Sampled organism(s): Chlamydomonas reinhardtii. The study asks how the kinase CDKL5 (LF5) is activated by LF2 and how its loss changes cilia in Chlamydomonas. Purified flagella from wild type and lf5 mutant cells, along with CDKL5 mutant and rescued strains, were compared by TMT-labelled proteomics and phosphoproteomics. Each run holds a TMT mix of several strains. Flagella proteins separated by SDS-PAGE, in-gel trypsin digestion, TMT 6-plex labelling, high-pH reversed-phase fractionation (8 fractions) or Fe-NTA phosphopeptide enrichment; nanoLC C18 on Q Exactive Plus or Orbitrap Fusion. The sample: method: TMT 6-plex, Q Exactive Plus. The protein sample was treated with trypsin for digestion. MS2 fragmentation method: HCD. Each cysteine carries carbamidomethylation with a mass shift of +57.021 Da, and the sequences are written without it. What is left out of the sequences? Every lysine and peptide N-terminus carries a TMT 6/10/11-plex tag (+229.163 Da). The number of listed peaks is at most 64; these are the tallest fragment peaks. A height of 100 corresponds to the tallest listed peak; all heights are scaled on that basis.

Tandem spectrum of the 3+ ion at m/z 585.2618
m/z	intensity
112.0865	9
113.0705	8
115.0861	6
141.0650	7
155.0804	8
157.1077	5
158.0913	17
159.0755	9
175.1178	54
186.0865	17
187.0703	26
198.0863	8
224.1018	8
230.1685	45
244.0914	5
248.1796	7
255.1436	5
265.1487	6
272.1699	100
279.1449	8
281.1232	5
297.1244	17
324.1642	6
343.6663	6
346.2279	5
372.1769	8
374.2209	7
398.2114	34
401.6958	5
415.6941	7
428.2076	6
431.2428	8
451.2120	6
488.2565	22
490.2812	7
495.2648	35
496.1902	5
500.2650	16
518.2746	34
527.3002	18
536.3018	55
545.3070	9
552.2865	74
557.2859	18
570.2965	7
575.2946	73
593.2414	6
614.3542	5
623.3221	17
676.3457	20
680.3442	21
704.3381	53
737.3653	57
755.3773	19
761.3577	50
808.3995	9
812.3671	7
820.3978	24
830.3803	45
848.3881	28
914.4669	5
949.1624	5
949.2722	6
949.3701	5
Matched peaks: 175.1178 is y_1 | 272.1699 is y_2 | 496.1902 is y_4 | 593.2414 is y_5 | 297.1244 is y_5++ | 374.2209 is b_2 | 431.2428 is b_3 | 518.2746 is b_4 | 575.2946 is b_5 | 704.3381 is b_6 | 761.3577 is b_7 | 848.3881 is b_8 | 157.1077 is y_1-H2O | 158.0913 is y_1-NH3 | 255.1436 is y_2-NH3 | 398.2114 is y_4-H3PO4 | 495.2648 is y_5-H3PO4 | 552.2865 is y_6-H3PO4 | 623.3221 is y_7-H3PO4 | 680.3442 is y_8-H3PO4 | 737.3653 is y_9-H3PO4 | 808.3995 is y_10-H3PO4 | 500.2650 is b_4-H2O | 557.2859 is b_5-H2O | 830.3803 is b_8-H2O | 346.2279 is a_2 | 490.2812 is a_4 | 676.3457 is a_6 | 820.3978 is a_8 | 141.0650 is internal-SA-H2O | 155.0804 is internal-GP | 159.0755 is internal-SA | 186.0865 is internal-AGG | 187.0703 is internal-GE | 244.0914 is internal-GEG | 112.0865 is imm R-NH3 | 230.1685 is whole tag
Suggested sequence: GSGSGEGSAGGAGPGS[Phospho]PR - high, 99%
Modified residues: phosphorylation on S16 | Molecular formula: C63[13C]4H110N22[15N]O30P | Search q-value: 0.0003 | Taxon: Chlamydomonas reinhardtii | Stretches of unproven order: G1-S2, A9-G13, G15-S16